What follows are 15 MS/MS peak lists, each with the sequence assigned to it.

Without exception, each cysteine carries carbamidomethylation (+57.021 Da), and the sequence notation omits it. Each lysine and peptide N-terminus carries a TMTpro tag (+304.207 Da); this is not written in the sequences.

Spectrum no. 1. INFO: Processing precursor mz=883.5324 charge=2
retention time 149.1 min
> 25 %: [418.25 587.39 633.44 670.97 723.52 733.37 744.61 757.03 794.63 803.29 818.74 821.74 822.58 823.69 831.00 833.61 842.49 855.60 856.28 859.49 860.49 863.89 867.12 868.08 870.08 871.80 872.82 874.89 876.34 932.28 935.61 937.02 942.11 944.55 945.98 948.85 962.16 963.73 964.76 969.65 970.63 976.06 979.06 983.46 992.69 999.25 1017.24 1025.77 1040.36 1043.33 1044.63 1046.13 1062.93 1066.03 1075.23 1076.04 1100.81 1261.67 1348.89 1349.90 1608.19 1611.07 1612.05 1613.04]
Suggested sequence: LSAFVFPGELLLR
Chance of being right: 90%
Other candidates: none
Taxon: Homo sapiens | Residues the ladder does not order: A3-F4, P7-R13
Fragment ions:
b5: 822.58
y8: 944.55
y12: 1348.89
precursor-H2O++: 874.89
b1: 418.25
b4: 723.52
b6: 969.65
y11: 1261.67

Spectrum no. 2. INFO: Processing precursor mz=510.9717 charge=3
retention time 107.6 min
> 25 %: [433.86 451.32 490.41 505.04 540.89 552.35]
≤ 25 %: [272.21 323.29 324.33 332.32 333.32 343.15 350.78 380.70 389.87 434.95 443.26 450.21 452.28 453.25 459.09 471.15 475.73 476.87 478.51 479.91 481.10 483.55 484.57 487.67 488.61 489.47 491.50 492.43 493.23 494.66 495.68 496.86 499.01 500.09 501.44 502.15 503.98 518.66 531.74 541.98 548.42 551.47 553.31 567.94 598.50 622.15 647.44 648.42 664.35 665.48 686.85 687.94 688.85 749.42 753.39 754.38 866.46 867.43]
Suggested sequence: STEMILTK
Chance of being right: 99%
Other candidates: none
Taxon: Homo sapiens | Residues the ladder does not order: S1-T2, E3-M4
Fragment ions:
precursor-H2O+++: 505.04
b6++: 490.41
b7++: 540.89
y1: 451.32
y2: 552.35
b5++: 433.86
b5: 866.46
y3++: 333.32
y2 13C: 553.31
y1 13C: 452.28
y3: 665.48
b2: 493.23
b5 13C: 867.43
b4: 753.39
y3-H2O: 647.44
y4++: 389.87
b4 13C: 754.38

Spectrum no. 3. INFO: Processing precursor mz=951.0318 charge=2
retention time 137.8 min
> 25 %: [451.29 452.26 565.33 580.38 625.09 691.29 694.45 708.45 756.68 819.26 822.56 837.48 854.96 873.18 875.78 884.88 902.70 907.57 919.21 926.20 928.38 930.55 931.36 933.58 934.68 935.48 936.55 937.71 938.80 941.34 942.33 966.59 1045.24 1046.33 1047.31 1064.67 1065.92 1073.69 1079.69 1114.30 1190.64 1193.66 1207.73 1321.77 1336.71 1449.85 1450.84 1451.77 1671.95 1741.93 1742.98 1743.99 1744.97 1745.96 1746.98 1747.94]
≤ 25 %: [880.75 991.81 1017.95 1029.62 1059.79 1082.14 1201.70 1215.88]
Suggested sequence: FLEQLEEQEK
Chance of being right: 99%
Other candidates: none
Taxon: Homo sapiens | Residues the ladder does not order: none
Fragment ions:
precursor-H2O++: 942.33
y1: 451.29
b4: 822.56
b6: 1064.67
y4: 837.48
b9: 1450.84
y7: 1207.73
b7: 1193.66
b5: 935.48
y9: 1449.85
b3: 694.45
y6: 1079.69
y2: 580.38
b8: 1321.77
b5 13C: 936.55
y8: 1336.71
y5: 966.59
y3: 708.45
b2: 565.33
a5: 907.57
b9 13C: 1451.77

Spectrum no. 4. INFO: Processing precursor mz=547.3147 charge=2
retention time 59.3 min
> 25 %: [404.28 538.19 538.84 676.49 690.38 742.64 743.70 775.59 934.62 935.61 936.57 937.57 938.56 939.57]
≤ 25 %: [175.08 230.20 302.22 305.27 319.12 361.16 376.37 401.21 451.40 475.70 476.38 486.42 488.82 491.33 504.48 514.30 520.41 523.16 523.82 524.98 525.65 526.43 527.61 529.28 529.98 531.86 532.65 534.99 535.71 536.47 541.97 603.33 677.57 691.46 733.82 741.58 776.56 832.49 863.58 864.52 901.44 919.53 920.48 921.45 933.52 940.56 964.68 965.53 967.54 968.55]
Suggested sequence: VSGQVGSR
Chance of being right: 98%
Other candidates: none
Taxon: Homo sapiens | Residues the ladder does not order: G3-Q4
Fragment ions:
y7: 690.38
precursor-H2O++: 538.19
b1: 404.28
b5: 775.59
b4: 676.49
y7 13C: 691.46
y5-NH3: 529.28
y6: 603.33
b4 13C: 677.57
b6: 832.49
b7: 919.53
a3: 520.41
b2: 491.33
a1: 376.37
y3: 319.12
b7-H2O: 901.44
y4-NH3: 401.21
b5 13C: 776.56
y1: 175.08

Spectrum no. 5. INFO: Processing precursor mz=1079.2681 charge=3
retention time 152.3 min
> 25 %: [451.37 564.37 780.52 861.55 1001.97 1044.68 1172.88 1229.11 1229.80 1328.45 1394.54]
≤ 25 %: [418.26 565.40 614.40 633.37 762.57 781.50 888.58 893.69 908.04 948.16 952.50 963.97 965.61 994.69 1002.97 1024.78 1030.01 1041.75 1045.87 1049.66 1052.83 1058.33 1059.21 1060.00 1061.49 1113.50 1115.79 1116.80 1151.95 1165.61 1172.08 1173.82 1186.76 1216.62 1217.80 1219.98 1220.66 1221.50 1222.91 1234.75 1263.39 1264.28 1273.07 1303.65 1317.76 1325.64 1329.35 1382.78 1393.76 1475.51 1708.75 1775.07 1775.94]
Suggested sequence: LLGELDVGDSEENVQVLDLLSELK
Chance of being right: 90%
Other candidates: none
Taxon: Homo sapiens | Residues the ladder does not order: L2-V7, G8-D9, E11-V14, Q15-V16, S21-E22
Fragment ions:
b20++: 1229.11
b16++: 1001.97
y1: 451.37
y4: 780.52
y2: 564.37
b7: 1044.68
b18++: 1115.79
b17++: 1058.33
b19++: 1172.08
b7 13C: 1045.87
y4-H2O: 762.57
y2 13C: 565.40
y8: 1234.75
b20-H2O++: 1219.98
y8-NH3: 1217.80
y5: 893.69
b10: 1303.65
b1: 418.26
b21-H2O++: 1263.39
b14: 1775.07
b9: 1216.62

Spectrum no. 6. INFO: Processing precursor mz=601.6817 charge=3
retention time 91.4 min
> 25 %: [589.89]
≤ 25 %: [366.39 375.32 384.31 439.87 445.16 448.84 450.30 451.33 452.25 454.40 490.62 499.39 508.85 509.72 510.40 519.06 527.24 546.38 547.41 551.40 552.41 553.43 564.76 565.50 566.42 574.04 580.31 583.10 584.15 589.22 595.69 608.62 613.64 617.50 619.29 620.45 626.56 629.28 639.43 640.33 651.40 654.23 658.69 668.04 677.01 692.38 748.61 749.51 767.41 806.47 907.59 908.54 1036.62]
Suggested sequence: IQPYTEQSTK
Chance of being right: 99%
Other candidates: none
Taxon: Homo sapiens | Residues the ladder does not order: I1-Q2, P3-Y4, E6-Q7
Fragment ions:
b8++: 626.56
b9-H2O++: 668.04
y1: 451.33
y2: 552.41
b8-H2O++: 617.50
y3: 639.43
b2: 546.38
y1 13C: 452.25
b9++: 677.01
b5++: 454.40
b4: 806.47
y2 13C: 553.43
y6++: 499.39
b5: 907.59
y3 13C: 640.33
b5 13C: 908.54
b2 13C: 547.41

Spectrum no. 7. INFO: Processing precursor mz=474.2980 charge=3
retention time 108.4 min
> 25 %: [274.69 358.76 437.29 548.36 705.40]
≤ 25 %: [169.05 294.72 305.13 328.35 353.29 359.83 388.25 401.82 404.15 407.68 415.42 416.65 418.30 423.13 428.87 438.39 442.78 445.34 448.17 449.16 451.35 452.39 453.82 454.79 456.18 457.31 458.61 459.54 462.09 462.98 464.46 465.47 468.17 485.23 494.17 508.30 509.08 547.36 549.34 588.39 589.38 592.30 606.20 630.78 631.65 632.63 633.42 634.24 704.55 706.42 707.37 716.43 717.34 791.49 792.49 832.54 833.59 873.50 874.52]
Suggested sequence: VGMIPAPK
Chance of being right: 99%
Other candidates: none
Taxon: Homo sapiens | Residues the ladder does not order: V1-M3
Fragment ions:
y4++: 358.76
b4: 705.40
y2++: 274.69
b6++: 437.29
y2: 548.36
b5++: 401.82
y1: 451.35
b4 13C: 706.42
b6: 873.50
y2 13C: 549.34
b4++: 353.29
b3: 592.30
y4: 716.43
b6 13C: 874.52
y1 13C: 452.39
y4 13C: 717.34

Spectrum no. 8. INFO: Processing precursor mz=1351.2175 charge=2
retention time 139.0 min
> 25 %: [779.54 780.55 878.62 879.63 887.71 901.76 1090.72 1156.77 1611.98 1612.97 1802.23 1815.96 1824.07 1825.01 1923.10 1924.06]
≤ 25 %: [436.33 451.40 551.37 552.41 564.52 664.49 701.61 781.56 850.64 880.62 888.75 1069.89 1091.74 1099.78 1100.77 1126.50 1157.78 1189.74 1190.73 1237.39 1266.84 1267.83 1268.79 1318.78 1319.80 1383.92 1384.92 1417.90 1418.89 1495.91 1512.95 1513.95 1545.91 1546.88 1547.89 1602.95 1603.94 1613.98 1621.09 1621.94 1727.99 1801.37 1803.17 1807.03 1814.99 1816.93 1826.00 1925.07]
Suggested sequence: MDIDVPDVEVQGPDWHLK
Chance of being right: 99%
Other candidates: none
Taxon: Homo sapiens | Residues the ladder does not order: P6-D7, P13-D14
Fragment ions:
b4: 779.54
y13 13C: 1825.01
b5: 878.62
y13: 1824.07
y4: 887.71
y7: 1156.77
b7: 1090.72
y11: 1611.98
y11 13C: 1612.97
b4 13C: 780.55
b14 13C: 1815.96
b5 13C: 879.63
y14: 1923.10
y4 13C: 888.75
b2: 551.37
b14: 1814.99
y8-NH3: 1267.83
y7 13C: 1157.78
b7 13C: 1091.74
b11: 1545.91
y9: 1383.92
b9: 1318.78
b11 13C: 1546.88
y9 13C: 1384.92
b8: 1189.74
b10: 1417.90
y8-NH3 13C: 1268.79
y10: 1512.95
y2: 564.52
y10 13C: 1513.95
y3: 701.61
y6: 1099.78
b10 13C: 1418.89
b9 13C: 1319.80
b3: 664.49
y1: 451.40
b8 13C: 1190.73
b12: 1602.95
a5: 850.64
y6 13C: 1100.77
y8-H2O: 1266.84
b12 13C: 1603.94
y13-NH3: 1807.03
b2 13C: 552.41
b1: 436.33
y10-NH3: 1495.91

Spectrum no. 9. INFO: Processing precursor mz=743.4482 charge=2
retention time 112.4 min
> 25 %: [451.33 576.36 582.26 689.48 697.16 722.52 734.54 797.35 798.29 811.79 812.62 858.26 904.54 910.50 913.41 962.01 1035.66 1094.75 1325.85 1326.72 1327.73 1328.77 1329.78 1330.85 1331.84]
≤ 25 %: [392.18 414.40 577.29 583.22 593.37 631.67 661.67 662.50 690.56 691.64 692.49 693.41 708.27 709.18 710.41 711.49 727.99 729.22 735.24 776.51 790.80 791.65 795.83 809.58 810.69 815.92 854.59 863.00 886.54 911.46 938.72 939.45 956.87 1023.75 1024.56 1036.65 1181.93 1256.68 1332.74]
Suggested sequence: SALLSQMK
Chance of being right: 99%
Other candidates: none
Taxon: Homo sapiens | Residues the ladder does not order: none
Fragment ions:
y4: 797.35
b3: 576.36
precursor-H2O++: 734.54
b4: 689.48
y2: 582.26
y1: 451.33
y5: 910.50
y4 13C: 798.29
b7: 1035.66
b6: 904.54
y7: 1094.75
b7 13C: 1036.65
b4 13C: 690.56
b5: 776.51
b1: 392.18
y3-NH3: 693.41
y3: 710.41
y5 13C: 911.46
y6: 1023.75
b6-H2O: 886.54
y3-H2O: 692.49
y2 13C: 583.22
b3 13C: 577.29
y6 13C: 1024.56

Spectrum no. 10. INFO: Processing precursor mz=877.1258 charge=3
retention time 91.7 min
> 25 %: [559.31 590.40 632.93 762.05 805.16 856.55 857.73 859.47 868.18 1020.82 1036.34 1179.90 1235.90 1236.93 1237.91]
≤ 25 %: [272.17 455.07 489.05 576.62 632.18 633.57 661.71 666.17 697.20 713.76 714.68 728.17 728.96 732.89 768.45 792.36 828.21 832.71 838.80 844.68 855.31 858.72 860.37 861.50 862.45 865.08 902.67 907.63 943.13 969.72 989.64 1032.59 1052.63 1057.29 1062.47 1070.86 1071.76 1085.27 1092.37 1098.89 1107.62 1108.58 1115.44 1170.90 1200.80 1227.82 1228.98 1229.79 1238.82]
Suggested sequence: GVEPGPLGPEERPPPAADASEPR
Chance of being right: 99%
Other candidates: none
Taxon: Homo sapiens | Residues the ladder does not order: G1-V2, P4-L7, G8-E10, E11-R12, A17-D18, A19-S20, P22-R23
Fragment ions:
b18++: 1036.34
b21++: 1179.90
b10: 1237.91
y20++: 1020.82
y5: 559.31
b3: 590.40
y13++: 697.20
b10 13C: 1238.82
y11: 1107.62
b17-H2O++: 969.72
b15++: 907.63
y2: 272.17
b20++: 1115.44
b16++: 943.13
y21++: 1085.27
y16++: 838.80

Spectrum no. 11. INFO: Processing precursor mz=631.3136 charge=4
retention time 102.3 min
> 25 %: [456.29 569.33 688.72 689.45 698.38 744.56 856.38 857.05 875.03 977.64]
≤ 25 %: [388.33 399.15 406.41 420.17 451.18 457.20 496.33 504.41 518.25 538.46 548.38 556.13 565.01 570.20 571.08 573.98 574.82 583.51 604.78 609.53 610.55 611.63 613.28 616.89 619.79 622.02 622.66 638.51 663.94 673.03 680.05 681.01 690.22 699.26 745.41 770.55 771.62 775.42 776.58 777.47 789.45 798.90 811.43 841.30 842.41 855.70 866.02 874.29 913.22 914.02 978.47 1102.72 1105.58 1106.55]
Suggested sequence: VAYHPYPEDYGDIEIGSHR
Chance of being right: 99%
Other candidates: none
Taxon: Homo sapiens | Residues the ladder does not order: V1-Y3, P5-Y6, P7-D9, S17-R19
Fragment ions:
b12++: 856.38
b14++: 977.64
y5: 569.33
y13++: 744.56
y4: 456.29
b9++: 688.72
y6: 698.38
b13++: 913.22
y15+++: 583.51
b4: 775.42
y15++: 874.29
b10++: 770.55
b6++: 518.25
b4++: 388.33
y10++: 573.98
b3: 638.51
y5 13C: 570.20
y6 13C: 699.26
y4 13C: 457.20
y3: 399.15
b11++: 798.90
y7: 811.43
b4 13C: 776.58

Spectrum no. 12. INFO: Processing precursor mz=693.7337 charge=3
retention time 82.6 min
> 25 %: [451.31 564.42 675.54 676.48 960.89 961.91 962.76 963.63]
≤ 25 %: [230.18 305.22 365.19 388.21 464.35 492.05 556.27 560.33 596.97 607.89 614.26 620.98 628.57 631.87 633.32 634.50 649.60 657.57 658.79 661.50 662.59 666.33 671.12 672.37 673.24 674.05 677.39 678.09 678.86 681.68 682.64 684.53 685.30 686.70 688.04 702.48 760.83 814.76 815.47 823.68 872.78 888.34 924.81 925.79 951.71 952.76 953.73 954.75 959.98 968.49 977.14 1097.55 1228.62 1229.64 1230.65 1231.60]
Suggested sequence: GQADYEEVKK
Chance of being right: 99%
Other candidates: none
Taxon: Homo sapiens | Residues the ladder does not order: G1-D4, V8-K9
Fragment ions:
y1: 451.31
y6++: 702.48
b9++: 814.76
precursor-H2O+++: 688.04
y5++: 620.98
b6: 968.49
y3++: 492.05
b7: 1097.55

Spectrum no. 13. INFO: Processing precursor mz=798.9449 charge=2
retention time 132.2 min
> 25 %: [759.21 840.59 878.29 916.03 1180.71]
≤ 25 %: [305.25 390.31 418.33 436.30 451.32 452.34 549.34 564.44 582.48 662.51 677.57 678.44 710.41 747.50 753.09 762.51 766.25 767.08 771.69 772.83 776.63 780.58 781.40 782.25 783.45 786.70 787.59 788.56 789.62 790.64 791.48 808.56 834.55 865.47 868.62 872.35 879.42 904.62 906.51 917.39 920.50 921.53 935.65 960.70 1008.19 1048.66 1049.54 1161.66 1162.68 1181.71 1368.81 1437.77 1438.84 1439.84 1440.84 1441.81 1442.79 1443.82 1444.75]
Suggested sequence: MLLQNYLQNR
Chance of being right: 90%
Other candidates: none
Taxon: Homo sapiens | Residues the ladder does not order: Q4-N5, Y6-L7, Q8-R10
Fragment ions:
b7: 1180.71
b7 13C: 1181.71
b7-H2O: 1162.68
y8: 1048.66
b1: 436.30
b2: 549.34
y9: 1161.66
y7: 935.65
b3: 662.51
b5: 904.62
a4: 762.51

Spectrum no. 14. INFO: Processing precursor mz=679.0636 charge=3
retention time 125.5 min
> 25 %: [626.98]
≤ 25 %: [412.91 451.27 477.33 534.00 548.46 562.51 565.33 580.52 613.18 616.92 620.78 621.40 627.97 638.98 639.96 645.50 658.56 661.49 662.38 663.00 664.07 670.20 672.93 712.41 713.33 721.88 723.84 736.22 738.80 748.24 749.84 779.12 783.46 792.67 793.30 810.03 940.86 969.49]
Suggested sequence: LVVAHELGEAFNK
Chance of being right: 99%
Other candidates: none
Taxon: Homo sapiens | Residues the ladder does not order: L1-E6, L7-G8
Fragment ions:
b9++: 626.98
b10++: 662.38
y3: 712.41
b6++: 477.33
y1: 451.27
b8++: 562.51
y2: 565.33
y3 13C: 713.33

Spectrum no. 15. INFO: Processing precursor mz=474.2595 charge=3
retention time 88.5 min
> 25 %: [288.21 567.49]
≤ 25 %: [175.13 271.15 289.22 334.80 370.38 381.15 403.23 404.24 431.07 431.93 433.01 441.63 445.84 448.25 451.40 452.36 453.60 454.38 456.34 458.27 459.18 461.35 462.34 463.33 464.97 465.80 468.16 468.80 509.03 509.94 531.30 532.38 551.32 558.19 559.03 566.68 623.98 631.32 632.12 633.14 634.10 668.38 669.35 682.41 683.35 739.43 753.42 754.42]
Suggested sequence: VFMAHQDLR
Chance of being right: 99%
Other candidates: none
Taxon: Homo sapiens | Residues the ladder does not order: V1-F2
Fragment ions:
b7++: 567.49
y2: 288.21
b5++: 445.84
y4: 531.30
b4: 753.42
b2: 551.32
y5++: 334.80
b3: 682.41
y5: 668.38
y3: 403.23
b8++: 623.98
b4 13C: 754.42
y4 13C: 532.38
b3 13C: 683.35
y5 13C: 669.35

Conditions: Organism: Homo sapiens. The sample: strain: HEK293A; material: cells; extract: streptavidin pulldown of biotinylated proteins; multiplexed conditions: Galphaq(Q209L)-TurboID, Galphaq(wild type)-TurboID, TurboID-CaaX control. Proteins were proteolysed with trypsin. Spectra were acquired by CID fragmentation; the instrument was Orbitrap Fusion. MS2 resolution: low (0.5 m/z tolerance).